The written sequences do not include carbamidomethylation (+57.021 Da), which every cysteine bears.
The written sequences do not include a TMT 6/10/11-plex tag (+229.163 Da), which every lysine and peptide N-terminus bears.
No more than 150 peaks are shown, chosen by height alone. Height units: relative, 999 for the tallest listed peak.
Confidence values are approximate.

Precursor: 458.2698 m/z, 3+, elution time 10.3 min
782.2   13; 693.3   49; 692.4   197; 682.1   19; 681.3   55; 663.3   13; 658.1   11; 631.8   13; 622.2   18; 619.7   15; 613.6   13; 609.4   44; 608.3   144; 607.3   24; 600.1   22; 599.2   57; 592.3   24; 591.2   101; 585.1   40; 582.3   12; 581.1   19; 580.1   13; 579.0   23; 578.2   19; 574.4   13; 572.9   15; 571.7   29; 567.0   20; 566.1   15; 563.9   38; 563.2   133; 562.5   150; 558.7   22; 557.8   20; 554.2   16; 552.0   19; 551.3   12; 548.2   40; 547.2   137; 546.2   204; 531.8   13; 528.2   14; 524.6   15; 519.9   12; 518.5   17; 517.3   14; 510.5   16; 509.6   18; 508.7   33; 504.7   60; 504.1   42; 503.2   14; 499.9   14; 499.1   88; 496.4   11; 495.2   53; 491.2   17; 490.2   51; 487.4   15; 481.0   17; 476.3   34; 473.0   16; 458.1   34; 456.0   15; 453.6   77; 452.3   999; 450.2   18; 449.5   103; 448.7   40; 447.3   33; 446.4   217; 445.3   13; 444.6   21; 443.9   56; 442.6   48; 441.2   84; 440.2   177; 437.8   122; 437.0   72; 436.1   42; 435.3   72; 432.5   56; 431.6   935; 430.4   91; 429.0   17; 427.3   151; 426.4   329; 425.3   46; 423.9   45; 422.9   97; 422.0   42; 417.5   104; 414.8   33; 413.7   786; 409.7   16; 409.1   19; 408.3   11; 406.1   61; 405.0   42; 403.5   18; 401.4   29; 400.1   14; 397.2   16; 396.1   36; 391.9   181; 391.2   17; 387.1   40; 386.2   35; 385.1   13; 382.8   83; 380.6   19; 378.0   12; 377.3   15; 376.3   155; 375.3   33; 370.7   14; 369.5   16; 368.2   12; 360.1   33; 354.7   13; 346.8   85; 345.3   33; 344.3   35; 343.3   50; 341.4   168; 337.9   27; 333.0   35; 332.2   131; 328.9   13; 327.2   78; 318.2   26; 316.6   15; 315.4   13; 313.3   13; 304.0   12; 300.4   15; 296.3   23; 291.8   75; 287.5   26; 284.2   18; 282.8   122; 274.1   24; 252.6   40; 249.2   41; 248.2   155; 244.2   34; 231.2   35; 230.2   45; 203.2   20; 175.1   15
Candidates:
* QHSVTSQK	0.99
Modified residues: only the fixed ones; Elemental formula: C53[13C]8H103N15[15N]2O18; Precursor mass error: -0.0 ppm; Bond coverage: 4 of 7; Protein: Biorientation of chromosomes in cell division protein 1-like 1 (Bod1l, E9Q6J5); Residues: 853-860; Protein's organism: Mus musculus; Observed mass: 1371.788 Da
Marked peaks: {"248.2": "b2++", "332.2": "b4-H2O++", "341.4": "b4++", "346.8": "y4++", "376.3": "y1", "377.3": "y1 M+1", "382.8": "b5-H2O++", "391.9": "b5++", "426.4": "b6-H2O++", "440.2": "y6++", "452.3": "precursor-H2O+++", "495.2": "b2", "499.1": "b7++ or y7-H2O++", "591.2": "y3", "592.3": "y3 M+1", "681.3": "b4", "682.1": "b4 M+1", "692.4": "y4", "693.3": "y4 M+1"}

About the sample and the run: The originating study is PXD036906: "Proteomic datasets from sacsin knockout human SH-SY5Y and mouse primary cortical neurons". Source organism: Mus musculus. Cleavage enzyme: trypsin. Frag. method: CID. The fragment scans are low resolution (about ±0.5 m/z).